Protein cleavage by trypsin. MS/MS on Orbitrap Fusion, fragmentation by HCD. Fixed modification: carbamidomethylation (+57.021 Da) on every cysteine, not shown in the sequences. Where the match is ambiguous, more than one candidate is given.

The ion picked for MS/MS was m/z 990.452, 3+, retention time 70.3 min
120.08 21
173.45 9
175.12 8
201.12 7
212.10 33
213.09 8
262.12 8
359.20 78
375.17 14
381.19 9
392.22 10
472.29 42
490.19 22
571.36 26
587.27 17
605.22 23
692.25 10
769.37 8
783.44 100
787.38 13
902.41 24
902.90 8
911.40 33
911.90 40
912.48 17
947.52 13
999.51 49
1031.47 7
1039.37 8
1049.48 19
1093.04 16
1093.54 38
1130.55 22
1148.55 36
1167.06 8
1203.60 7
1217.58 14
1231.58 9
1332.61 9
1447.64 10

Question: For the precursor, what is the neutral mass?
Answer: The calculation (m/z − 1.00728) × 3 returns 2968.334 Da.

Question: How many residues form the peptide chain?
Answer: The peptide is 26 residues long.

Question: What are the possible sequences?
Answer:
#1 DLDKDTVDFVPNYDDSMSEPDVLPSR	0.99

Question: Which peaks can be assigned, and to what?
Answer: 783.44 -> y7+ | 359.20 -> y3+ | 999.51 -> y9+ | 472.29 -> y4+ | 911.90 -> y16++ 13C | 1148.55 -> b10+ | 212.10 -> int PN | 911.40 -> y16++ | 571.36 -> y5+ | 902.41 -> b8+ | 605.22 -> int PNYDD | 490.19 -> int PNYD | 1130.55 -> y10+ | 120.08 -> imm F | 1049.48 -> b9+ | 912.48 -> y8+ | 587.27 -> b5+ | 375.17 -> int PNY | 1217.58 -> y11+ | 787.38 -> b7+ | 1447.64 -> y13+ | 392.22 -> y7++ | 692.25 -> int PNYDDS | 1332.61 -> y12+ | 902.90 -> y16-NH3++ | 175.12 -> y1+ | 213.09 -> int PD | 769.37 -> b7-H2O+ | 1031.47 -> b9-H2O+ | 201.12 -> a2+

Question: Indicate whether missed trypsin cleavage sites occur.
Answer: The count is 1, after K4.

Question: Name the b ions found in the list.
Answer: b5, b7, b8, b9 and b10.

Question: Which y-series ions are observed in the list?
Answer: y1, y3, y4, y5, y7, y8, y9, y10, y11, y12, y13 and y16.